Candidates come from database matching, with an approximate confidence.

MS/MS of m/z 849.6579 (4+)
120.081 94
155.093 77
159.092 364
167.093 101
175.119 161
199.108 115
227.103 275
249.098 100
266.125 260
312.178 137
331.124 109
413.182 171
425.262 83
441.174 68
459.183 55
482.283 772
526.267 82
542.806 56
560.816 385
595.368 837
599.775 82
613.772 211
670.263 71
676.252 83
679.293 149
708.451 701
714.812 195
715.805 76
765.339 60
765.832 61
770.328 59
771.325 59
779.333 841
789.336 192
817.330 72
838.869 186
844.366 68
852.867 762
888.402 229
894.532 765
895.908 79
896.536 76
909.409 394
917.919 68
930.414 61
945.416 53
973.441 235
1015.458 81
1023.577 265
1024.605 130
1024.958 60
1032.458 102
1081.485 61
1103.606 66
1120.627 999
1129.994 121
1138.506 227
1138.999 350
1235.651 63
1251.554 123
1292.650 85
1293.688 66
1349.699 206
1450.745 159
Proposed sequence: HQC(cam)SYLVGSH(cam)MAEFLQTGGDPEWLLGLHR 90%
Modifications: carbamidomethylation on C3 and carbamidomethylation on H10 | Theoretical neutral mass: 3394.5976 Da | Intensity explained: 87% | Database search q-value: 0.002 | Protein match: Sestrin-2 (SESN2, P58004) | Neutral mass: 3394.602 Da | Order taken from the database: H1-Q2, C3-Y5
Fragment ions: 175.119 (y1), 312.178 (y2), 425.262 (y3), 482.283 (y4), 595.368 (y5), 708.451 (y6), 894.532 (y7), 1023.577 (y8), 1120.627 (y9), 560.816 (y9(2+)), 1235.651 (y10), 1349.699 (y12), 1450.745 (y13), 266.125 (b2), 676.252 (b5), 789.336 (b6), 888.402 (b7), 945.416 (b8), 1032.458 (b9), 613.772 (b10(2+)), 679.293 (b11(2+)), 714.812 (b12(2+)), 779.333 (b13(2+)), 852.867 (b14(2+)), 909.409 (b15(2+)), 973.441 (b16(2+)), 1138.506 (b20(2+)), 1251.554 (b22(2+)), 1103.606 (y9-NH3), 249.098 (b2-NH3), 771.325 (b6-H2O), 770.328 (b13-H2O(2+)), 1015.458 (b17-NH3(2+)), 1129.994 (b20-NH3(2+)), 199.108 (internal-PE-CO), 227.103 (internal-PE), 331.124 (internal-TGGD), 413.182 (internal-PEW), 526.267 (internal-PEWL), 120.081 (Imm-F), 159.092 (Imm-W), 1138.999 (b20(2+)+i)

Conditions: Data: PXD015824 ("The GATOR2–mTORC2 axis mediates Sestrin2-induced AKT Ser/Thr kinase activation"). The sample derives from Homo sapiens. Recorded for this sample: strain: HepG2; material: cell lysate; extract: anti-Flag pull-down; time: 24 h after adenovirus. The proteins had been digested by trypsin. MS/MS on Orbitrap Fusion, fragmentation by HCD.